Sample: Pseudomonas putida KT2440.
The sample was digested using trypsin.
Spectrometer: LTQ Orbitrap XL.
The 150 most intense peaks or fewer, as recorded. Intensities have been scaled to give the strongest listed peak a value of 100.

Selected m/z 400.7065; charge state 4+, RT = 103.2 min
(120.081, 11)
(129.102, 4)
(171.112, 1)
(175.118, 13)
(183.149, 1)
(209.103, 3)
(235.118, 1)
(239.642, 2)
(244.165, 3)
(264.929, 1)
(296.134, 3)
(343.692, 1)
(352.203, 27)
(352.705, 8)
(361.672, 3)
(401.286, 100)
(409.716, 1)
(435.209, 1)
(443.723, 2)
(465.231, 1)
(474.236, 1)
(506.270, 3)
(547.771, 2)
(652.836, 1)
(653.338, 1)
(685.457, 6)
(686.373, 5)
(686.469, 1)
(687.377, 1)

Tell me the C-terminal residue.
Arginine, symbol R.

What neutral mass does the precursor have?
1598.797 Da. Working: subtract the proton mass 1.00728 from the m/z, then multiply by 4.

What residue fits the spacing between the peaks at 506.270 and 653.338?
A difference of 147.068 is observed; it matches phenylalanine (F), residue mass 147.068.

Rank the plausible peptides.
SAHPLFEDPQFRR, probability 99%

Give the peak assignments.
120.081 (imm. F); 175.118 (y1); 209.103 (internal AH); 235.118 (internal HP); 296.134 (b3); 343.692 (y5-17^2); 352.203 (y5^2); 352.705 (y5^2 isotope); 409.716 (y6^2); 465.231 (y7-18^2); 474.236 (y7^2); 506.270 (b5); 547.771 (y8^2); 652.836 (y10^2); 653.338 (b6); 686.373 (y5-17); 687.377 (y5-17 isotope)

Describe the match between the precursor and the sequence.
Taking 400.7061 as the calculated m/z, the error equals +0.9 ppm.

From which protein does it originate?
Quality control serine endoprotease DegS (degS, Q88NB1), residues 94 to 106.

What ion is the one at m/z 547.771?
You are looking at y8^2 at m/z 547.771, which corresponds to the last 8 residues (FEDPQFRR), charge 2+.